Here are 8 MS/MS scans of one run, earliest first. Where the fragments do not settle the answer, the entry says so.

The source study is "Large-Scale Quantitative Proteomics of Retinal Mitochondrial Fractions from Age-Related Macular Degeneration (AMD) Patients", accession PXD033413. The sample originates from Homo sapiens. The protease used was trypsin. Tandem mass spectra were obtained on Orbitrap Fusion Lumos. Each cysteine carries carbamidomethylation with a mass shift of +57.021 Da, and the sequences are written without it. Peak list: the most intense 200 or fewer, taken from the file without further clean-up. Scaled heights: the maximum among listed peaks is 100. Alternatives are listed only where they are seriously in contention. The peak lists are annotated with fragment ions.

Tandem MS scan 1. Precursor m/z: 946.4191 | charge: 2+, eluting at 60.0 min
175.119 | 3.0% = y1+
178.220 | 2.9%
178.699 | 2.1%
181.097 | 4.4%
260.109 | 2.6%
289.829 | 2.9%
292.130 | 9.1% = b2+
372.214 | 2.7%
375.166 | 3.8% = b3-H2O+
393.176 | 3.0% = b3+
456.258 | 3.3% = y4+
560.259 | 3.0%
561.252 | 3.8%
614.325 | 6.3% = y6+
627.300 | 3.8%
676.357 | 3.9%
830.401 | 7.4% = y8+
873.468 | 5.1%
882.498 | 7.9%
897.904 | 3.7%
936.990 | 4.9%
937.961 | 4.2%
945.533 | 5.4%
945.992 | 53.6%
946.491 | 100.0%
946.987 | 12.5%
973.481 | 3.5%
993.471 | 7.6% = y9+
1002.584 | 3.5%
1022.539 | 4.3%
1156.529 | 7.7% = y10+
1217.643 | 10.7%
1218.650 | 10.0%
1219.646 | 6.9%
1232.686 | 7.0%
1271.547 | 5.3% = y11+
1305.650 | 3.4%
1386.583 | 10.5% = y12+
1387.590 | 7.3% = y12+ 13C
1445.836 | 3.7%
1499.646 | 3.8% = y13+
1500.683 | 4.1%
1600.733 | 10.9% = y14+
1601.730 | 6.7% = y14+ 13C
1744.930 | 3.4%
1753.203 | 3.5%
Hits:
1) YQTIDDYYTDASPSPR 0.99
PTMs: none | Molecular formula: C83H118N20O31 | Precursor mass error: -1.9 ppm | Observed mass: 1890.824 Da

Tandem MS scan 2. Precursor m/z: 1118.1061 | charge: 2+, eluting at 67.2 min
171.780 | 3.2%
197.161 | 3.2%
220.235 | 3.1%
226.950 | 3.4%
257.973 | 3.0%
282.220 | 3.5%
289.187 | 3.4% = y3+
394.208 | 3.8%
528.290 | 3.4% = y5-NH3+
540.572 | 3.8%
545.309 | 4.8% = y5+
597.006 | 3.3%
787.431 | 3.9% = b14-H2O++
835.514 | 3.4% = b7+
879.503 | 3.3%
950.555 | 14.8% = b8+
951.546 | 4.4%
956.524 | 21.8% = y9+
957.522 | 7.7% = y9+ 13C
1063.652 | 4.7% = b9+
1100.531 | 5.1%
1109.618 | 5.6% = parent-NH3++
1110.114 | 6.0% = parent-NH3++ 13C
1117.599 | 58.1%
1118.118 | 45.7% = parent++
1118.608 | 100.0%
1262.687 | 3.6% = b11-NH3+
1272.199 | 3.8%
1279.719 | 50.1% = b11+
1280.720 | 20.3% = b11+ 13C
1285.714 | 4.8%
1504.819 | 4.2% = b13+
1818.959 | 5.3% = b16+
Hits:
1) RLHTTLLDITDPQSVQQAAK 0.90
PTMs: none | Molecular formula: C96H163N29O32 | Precursor mass error: -1.9 ppm | Observed mass: 2234.198 Da

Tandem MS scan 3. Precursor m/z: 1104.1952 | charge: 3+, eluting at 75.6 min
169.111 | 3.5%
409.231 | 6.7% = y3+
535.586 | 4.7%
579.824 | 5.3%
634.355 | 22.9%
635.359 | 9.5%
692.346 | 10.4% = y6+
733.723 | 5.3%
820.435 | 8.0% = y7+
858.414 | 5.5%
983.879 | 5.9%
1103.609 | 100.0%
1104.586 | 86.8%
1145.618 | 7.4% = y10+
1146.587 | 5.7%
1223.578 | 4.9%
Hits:
1) LRDLLDIANGHMMDGPGENDPDLKPADHPR via the M+1 peak 0.60
Observed mass: 3309.564 Da (M+1 peak)

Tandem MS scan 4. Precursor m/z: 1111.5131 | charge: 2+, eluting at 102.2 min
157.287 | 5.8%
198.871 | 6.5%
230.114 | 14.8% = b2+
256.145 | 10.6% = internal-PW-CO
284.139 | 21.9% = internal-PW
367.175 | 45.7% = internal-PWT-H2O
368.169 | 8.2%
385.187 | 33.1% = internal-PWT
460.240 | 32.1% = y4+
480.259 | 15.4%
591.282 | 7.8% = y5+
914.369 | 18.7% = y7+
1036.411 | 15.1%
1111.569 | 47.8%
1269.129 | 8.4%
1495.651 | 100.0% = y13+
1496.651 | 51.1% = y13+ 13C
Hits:
1) TQPWTIPANEAVCYMPESK 0.90
PTMs: only the fixed ones | Molecular formula: C98H148N24O31S2 | Precursor mass error: -3.0 ppm | Observed mass: 2221.012 Da

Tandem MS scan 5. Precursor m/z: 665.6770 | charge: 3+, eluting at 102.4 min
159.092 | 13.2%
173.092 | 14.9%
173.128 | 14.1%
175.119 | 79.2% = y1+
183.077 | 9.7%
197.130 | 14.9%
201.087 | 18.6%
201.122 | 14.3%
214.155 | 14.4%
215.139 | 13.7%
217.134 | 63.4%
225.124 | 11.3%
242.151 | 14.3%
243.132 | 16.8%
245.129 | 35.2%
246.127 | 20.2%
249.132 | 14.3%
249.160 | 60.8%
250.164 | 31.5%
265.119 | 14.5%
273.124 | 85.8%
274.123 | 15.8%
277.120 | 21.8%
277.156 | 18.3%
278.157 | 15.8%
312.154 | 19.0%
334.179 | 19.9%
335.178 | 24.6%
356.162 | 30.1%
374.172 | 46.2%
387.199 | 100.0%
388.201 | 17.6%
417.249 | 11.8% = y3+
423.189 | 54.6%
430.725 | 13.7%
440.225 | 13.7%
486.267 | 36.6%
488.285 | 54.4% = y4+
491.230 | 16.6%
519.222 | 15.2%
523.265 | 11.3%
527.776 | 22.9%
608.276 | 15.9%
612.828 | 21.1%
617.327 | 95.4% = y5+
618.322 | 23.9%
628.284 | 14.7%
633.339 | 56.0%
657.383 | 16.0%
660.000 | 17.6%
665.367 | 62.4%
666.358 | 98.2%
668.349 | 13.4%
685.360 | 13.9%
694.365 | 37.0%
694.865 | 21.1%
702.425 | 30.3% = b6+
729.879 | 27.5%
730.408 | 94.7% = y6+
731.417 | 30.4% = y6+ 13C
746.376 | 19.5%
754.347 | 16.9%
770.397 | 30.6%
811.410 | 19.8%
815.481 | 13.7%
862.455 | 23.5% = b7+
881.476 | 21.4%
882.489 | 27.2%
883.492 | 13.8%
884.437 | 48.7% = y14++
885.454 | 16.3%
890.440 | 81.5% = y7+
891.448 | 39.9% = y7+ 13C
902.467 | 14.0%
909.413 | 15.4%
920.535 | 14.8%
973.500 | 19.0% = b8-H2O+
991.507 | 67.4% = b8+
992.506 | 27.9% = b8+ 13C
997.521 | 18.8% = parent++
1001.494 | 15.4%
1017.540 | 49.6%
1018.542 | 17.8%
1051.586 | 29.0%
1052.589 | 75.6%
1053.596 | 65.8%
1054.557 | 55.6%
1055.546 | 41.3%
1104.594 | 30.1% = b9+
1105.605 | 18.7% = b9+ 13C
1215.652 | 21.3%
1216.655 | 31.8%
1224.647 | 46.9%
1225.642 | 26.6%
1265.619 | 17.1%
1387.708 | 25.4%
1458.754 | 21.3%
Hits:
1) LIHPQLCELCIEALER via the M+1 peak 0.99
PTMs: only the fixed ones | Molecular formula: C86H144N24O26S2 | Observed mass: 1994.009 Da (M+1 peak)

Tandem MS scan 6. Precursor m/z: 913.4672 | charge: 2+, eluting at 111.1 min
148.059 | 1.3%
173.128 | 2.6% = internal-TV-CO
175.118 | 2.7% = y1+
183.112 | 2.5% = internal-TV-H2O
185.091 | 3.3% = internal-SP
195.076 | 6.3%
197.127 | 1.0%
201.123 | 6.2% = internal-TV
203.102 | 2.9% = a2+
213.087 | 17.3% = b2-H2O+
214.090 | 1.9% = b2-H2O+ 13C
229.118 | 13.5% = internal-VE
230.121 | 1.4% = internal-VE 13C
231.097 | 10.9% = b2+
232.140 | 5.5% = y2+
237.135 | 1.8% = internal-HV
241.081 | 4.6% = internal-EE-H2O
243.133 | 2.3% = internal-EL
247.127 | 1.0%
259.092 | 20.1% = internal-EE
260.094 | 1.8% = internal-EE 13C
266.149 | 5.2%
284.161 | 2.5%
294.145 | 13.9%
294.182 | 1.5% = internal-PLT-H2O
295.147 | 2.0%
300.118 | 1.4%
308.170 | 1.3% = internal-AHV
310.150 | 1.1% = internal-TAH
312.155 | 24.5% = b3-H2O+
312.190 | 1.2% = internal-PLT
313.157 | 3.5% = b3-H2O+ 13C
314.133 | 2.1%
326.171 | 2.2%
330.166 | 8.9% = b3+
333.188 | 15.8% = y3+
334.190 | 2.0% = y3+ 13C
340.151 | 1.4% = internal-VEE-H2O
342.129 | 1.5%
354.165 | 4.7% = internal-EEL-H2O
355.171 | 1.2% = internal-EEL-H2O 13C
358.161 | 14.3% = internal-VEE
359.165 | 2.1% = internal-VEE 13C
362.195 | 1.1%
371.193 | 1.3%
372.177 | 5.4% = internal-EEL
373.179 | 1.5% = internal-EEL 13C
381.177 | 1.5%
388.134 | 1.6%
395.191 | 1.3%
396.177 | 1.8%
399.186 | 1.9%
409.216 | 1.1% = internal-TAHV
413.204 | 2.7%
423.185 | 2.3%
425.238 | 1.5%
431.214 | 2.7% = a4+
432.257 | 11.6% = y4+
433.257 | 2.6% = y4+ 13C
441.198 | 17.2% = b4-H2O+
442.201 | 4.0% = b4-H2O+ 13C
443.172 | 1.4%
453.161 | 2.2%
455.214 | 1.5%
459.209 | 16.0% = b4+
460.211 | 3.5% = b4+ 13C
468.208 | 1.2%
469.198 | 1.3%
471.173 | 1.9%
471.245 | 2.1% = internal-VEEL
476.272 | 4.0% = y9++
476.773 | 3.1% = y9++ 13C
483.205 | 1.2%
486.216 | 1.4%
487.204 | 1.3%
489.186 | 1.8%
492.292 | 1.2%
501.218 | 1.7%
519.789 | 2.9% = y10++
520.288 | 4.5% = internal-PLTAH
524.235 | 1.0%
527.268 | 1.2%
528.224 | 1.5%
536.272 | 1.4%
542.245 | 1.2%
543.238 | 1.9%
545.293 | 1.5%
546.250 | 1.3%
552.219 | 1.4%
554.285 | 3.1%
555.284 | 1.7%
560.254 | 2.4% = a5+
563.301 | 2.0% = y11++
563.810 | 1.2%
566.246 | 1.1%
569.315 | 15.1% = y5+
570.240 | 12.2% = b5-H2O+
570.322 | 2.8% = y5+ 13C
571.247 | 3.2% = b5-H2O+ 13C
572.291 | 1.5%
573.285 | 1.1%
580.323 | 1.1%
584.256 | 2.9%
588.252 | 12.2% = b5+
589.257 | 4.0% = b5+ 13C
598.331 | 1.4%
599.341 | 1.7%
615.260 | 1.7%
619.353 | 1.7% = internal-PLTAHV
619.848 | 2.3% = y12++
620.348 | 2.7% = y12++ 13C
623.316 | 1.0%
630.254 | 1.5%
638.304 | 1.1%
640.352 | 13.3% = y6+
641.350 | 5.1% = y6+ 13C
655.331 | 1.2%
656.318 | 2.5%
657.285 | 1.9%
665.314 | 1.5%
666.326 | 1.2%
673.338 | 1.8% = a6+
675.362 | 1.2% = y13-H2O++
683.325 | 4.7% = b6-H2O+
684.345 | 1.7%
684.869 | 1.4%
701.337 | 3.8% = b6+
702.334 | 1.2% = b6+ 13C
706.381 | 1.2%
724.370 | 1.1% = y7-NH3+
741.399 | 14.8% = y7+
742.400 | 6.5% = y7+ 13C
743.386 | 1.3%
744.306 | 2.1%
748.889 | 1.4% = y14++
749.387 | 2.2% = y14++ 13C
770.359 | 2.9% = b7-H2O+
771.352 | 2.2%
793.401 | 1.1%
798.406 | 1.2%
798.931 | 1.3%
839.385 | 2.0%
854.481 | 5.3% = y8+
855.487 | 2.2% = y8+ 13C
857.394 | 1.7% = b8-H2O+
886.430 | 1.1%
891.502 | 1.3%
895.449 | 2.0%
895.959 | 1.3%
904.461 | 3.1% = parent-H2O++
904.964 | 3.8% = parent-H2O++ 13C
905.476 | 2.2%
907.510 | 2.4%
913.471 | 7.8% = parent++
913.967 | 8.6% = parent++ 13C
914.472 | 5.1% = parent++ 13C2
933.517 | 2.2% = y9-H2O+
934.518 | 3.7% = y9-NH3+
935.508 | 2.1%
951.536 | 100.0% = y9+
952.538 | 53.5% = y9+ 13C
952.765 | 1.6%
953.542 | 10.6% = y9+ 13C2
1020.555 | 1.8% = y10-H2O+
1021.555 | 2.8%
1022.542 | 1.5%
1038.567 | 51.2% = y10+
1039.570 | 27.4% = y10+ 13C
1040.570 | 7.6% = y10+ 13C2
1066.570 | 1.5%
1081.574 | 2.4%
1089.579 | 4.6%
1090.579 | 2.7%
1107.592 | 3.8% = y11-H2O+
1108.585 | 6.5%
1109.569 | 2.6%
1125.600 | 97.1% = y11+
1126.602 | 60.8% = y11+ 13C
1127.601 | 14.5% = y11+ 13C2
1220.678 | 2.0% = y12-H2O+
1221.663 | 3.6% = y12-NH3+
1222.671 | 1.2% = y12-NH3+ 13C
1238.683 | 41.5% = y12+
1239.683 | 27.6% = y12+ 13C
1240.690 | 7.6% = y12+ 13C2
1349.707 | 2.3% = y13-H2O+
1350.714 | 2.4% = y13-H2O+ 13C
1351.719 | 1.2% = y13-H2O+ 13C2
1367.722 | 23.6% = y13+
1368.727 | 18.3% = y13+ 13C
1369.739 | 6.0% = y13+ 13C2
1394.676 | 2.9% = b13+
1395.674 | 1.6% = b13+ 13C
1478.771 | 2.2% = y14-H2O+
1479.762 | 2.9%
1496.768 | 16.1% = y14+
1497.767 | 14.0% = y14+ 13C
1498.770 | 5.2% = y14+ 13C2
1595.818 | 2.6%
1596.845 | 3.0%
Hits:
1) ETVEELSSPLTAHVTGR 0.99
PTMs: none | Molecular formula: C77H128N22O29 | Precursor mass error: -1.0 ppm | Observed mass: 1824.920 Da

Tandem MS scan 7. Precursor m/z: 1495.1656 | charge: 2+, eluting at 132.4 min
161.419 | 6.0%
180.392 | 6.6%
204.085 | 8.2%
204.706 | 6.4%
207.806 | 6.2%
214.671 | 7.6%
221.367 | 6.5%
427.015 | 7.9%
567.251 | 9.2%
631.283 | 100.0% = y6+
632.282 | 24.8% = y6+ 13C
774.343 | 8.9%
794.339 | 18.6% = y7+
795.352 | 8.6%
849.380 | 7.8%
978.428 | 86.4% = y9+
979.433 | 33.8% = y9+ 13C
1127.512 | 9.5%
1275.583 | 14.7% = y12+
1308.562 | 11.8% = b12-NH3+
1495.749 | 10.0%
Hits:
1) EAQYNNFSGNSLPEYPTVPSYPGSGQW 0.60
Observed mass: 2988.317 Da

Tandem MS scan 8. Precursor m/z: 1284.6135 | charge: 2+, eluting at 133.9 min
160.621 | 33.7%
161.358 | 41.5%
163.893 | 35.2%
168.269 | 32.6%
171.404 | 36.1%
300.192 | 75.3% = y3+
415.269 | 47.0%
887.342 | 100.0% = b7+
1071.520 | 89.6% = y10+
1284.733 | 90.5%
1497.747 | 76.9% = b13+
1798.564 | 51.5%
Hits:
1) CQTHQTMPVTSILPMDVSQNPLA 0.60
Observed mass: 2567.212 Da